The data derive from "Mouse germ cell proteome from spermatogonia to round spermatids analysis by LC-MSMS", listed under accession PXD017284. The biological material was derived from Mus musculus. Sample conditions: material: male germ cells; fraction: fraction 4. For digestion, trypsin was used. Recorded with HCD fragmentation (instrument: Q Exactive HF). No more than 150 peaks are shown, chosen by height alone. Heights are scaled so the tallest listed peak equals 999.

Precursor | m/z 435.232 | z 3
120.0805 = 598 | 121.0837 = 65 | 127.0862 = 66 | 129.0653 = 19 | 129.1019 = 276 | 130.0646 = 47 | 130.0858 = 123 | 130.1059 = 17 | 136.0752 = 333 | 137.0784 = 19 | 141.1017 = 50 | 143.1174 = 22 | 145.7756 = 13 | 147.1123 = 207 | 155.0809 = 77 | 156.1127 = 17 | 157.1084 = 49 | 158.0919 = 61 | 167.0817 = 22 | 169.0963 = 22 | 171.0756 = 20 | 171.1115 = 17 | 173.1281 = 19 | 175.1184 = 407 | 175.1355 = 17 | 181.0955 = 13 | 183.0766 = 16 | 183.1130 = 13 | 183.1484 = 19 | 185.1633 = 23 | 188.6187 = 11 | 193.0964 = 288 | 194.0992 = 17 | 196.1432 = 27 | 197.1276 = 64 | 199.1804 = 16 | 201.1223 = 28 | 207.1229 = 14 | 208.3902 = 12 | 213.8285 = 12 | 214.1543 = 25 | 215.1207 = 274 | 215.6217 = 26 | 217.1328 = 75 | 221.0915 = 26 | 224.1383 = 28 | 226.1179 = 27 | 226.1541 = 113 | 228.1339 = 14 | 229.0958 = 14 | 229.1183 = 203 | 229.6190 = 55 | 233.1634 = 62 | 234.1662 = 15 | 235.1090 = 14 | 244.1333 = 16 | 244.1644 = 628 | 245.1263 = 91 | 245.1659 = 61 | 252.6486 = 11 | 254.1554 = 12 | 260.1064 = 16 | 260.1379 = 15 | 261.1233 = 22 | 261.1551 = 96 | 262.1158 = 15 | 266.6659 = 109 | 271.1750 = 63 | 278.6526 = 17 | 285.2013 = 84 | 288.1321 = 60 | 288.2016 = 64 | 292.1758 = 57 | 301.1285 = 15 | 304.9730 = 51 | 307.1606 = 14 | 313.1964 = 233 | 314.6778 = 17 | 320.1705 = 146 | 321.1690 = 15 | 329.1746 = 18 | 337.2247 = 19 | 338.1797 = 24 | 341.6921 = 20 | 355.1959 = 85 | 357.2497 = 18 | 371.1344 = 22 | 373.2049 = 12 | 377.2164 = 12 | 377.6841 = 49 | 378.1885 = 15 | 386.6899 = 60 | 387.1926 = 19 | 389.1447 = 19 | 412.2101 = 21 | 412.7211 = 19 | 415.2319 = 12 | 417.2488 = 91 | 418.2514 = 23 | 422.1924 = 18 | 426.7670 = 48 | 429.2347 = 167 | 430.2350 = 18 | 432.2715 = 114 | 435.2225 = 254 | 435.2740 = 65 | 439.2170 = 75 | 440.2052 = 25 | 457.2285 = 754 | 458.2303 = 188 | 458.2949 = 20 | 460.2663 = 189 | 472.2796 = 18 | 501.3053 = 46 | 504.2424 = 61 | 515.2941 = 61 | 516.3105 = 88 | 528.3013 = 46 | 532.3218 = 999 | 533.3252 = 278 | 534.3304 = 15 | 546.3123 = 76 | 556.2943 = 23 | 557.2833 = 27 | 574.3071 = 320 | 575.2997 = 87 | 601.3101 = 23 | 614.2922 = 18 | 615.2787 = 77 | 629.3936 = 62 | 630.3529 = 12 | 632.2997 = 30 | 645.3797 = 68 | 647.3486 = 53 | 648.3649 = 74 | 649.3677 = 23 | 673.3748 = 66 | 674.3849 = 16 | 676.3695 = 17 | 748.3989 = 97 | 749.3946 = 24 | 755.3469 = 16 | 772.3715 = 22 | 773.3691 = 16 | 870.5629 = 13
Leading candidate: RYHVTDPFIR [99%]
Chemical formula: C60H90N18O15; Calculated mass: 1302.6833 Da; Matched intensity: 48%; Cleavages seen: 7 of 9; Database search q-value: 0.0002; Taxon: Mus musculus; Stretches of unproven order: R1-Y2, P7-F8
Interpreted peaks: 120.0805 imm. F, 121.0837 imm. F M+1, 136.0752 imm. Y, 137.0784 imm. Y M+1, 157.1084 y1-H2O, 158.0919 y1-NH3, 173.1281 int VT-CO, 175.1184 y1, 183.1130 int VT-H2O, 201.1223 int VT, 217.1328 int PF-CO, 229.1183 b3^2+, 229.6190 b3^2+ M+1, 245.1263 int PF, 266.6659 y4^2+, 271.1750 y2-NH3, 278.6526 b4^2+, 288.2016 y2, 292.1758 a2, 301.1285 int YH, 320.1705 b2, 329.1746 b5^2+, 338.1797 int HVT, 377.6841 b6-H2O^2+, 378.1885 b6-H2O^2+ M+1, 386.6899 b6^2+, 387.1926 b6^2+ M+1, 415.2319 y7-H2O^2+, 429.2347 parent-H2O^3+, 439.2170 b3-H2O, 440.2052 b3-NH3, 457.2285 b3, 458.2303 b3 M+1, 515.2941 y4-NH3, 528.3013 a4, 532.3218 y4, 533.3252 y4 M+1, 534.3304 y4 M+2, 556.2943 b4, 647.3486 y5, 748.3989 y6, 755.3469 b6-NH3, 772.3715 b6, 773.3691 b6 M+1
Probable second peptide in the scan: RGVFNVQMEPK [z=3] - 147.1123 y1, 244.1644 y2, 313.1964 b3, 373.2049 y3, 460.2663 b4, 574.3071 b5, 673.3748 b6